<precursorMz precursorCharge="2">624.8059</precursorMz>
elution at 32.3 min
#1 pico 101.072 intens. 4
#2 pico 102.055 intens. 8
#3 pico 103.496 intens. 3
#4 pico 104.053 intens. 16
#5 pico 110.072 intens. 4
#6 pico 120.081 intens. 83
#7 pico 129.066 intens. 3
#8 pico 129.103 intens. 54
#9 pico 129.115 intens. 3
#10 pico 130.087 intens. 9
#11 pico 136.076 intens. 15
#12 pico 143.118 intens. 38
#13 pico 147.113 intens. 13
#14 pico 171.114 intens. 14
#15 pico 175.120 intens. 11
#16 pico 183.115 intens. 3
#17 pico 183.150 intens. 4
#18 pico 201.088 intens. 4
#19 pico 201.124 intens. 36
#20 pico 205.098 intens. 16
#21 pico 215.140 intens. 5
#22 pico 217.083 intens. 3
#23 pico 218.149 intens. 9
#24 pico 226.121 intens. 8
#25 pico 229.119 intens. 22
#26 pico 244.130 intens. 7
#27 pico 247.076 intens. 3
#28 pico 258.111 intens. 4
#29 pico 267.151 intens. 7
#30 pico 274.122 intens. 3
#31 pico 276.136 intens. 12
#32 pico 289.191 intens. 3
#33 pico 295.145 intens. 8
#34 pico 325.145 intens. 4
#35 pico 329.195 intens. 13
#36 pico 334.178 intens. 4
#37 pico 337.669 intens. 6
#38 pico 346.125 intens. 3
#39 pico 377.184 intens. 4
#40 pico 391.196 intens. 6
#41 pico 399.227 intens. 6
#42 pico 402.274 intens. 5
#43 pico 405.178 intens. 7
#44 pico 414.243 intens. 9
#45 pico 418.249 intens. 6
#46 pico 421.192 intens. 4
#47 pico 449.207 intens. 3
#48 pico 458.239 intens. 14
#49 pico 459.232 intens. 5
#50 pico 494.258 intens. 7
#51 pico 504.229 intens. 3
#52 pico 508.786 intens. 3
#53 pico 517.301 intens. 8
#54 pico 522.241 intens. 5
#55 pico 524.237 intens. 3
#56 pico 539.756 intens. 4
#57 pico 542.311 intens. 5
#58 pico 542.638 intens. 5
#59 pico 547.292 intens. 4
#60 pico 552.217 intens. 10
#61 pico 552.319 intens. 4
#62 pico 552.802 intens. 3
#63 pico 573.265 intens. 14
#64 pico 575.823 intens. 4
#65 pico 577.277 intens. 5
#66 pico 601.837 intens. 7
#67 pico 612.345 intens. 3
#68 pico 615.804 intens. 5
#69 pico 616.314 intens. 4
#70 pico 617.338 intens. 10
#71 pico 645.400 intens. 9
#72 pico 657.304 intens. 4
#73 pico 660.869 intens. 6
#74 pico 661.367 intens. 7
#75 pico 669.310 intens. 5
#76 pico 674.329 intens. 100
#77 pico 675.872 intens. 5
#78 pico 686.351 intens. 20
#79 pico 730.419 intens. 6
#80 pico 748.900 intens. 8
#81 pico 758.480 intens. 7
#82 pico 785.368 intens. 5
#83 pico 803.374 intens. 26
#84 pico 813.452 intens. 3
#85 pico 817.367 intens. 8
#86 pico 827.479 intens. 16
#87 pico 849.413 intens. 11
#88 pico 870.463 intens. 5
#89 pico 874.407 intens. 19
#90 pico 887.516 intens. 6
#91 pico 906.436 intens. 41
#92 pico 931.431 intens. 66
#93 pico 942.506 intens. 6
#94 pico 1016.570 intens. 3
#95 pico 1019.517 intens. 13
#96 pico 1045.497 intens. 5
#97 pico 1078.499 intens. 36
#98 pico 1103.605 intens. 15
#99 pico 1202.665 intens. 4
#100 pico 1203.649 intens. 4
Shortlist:
- GIFGAEPWSER	near certain, 99%
PTMs: none; Monoisotopic mass: 1247.5935 Da; Bond coverage: 8 of 10; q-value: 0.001; Peptide ends: one end was not made by the enzyme
Peak annotations:
y(5) 674.329
imm F 120.081
y(8) 931.431
a(2) 143.118
y(9) 1078.499
y(6) 803.374
y(7) 874.407
b(2) 171.114
int FGA 276.136
y(1) 175.120
imm E 102.055
int FGAE 405.178
y(5)++ 337.669
y(3) 391.196
y(6)-H2O 785.368
y(4) 577.277
p-H2O++ 615.804
y(9)++ 539.756
int GAE 258.111
y(5)-NH3 657.304
imm R 129.115

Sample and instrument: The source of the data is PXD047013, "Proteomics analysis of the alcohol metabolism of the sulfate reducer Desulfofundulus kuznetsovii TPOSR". The specimen is from Desulfofundulus sp. TPOSR. The sample: strain: TPOSR (DSM 110707); genome: GCF_011393055.1; material: cells; treatment: lactate (20 mM) as electron donor; time: mid-exponential phase. enzyme=trypsin. Fragment spectra were generated by HCD and measured on Orbitrap Exploris 480.